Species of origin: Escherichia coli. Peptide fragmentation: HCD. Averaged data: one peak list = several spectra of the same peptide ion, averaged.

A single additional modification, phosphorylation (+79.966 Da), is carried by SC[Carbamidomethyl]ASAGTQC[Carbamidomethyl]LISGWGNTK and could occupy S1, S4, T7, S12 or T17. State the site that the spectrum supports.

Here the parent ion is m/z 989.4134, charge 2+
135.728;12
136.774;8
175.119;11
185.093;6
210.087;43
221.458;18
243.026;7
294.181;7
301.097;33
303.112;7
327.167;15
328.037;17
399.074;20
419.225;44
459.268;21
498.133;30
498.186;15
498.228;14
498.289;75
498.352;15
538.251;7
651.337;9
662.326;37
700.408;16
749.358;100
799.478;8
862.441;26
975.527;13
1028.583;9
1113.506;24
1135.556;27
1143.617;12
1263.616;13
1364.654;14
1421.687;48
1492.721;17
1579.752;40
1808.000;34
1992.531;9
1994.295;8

The answer is S1, corresponding to S[Phospho]C[Carbamidomethyl]ASAGTQC[Carbamidomethyl]LISGWGNTK. Ion evidence (b2 at 328.037, b3 at 399.074 and y15 at 1579.752) fits S1, not S4. S1 accounts for b3 at 399.074, y13 at 1421.687 and y15 at 1579.752, which T7 cannot do. S1 accounts for y7 at 749.358, y13 at 1421.687 and y15 at 1579.752, which S12 cannot do.

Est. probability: 99%
Matched peaks:
m/z 301.10: b3-H3PO4
m/z 328.04: b2
m/z 399.07: b3
m/z 419.23: y4
m/z 662.33: y6
m/z 749.36: y7
m/z 862.44: y8
m/z 975.53: y9
m/z 1135.56: y10
m/z 1263.62: y11
m/z 1364.65: y12
m/z 1421.69: y13
m/z 1492.72: y14
m/z 1579.75: y15